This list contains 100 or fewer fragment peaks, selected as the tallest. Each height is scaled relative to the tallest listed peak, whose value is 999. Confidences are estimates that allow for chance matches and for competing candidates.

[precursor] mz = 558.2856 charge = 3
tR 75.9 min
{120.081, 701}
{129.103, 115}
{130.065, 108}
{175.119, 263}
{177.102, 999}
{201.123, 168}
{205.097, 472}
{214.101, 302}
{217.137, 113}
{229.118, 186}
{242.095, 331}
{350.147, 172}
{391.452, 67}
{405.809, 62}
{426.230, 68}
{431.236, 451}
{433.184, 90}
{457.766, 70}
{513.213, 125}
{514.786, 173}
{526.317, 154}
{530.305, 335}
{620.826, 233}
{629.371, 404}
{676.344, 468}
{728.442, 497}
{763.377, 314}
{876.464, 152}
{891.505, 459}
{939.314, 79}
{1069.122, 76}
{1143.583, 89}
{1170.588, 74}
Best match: GFVEPDHYVVVGAQR (confidence 99%)
Modifications: none
Chemical formula: C76H113N21O22
Monoisotopic mass: 1671.8369 Da
Precursor mass error: -1.2 ppm
Bonds covered: 10 of 14
Protein match: Transferrin receptor protein 1 (TFRC, P02786)
Neutral mass: 1671.835 Da
Order not shown by the fragments: G1-F2, V3-E4, G12-Q14
Peak labels: [(177.102, "a2"), (120.081, "immonium F"), (728.442, "y7"), (205.097, "b2"), (676.344, "y12-H2O++"), (891.505, "y8"), (431.236, "y4"), (629.371, "y6"), (530.305, "y5"), (175.119, "y1"), (620.826, "y11++"), (229.118, "int. VE"), (514.786, "y9++"), (350.147, "int. PDH"), (201.123, "int. VE-CO"), (513.213, "int. PDHY"), (1143.583, "y10")]

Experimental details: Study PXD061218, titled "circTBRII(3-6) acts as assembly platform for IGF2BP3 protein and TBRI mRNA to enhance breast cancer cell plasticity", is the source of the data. The material is from Homo sapiens. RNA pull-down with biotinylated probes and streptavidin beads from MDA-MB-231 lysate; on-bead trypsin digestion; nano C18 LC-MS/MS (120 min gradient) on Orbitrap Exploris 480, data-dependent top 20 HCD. Sample details: strain: MDA-MB-231; material: cell lysate; extract: RNA pull-down with biotinylated antisense probe, on-bead tryptic digest. Enzyme used for proteolysis: trypsin. The instrument in this experiment was Orbitrap Exploris 480; ions were fragmented by HCD.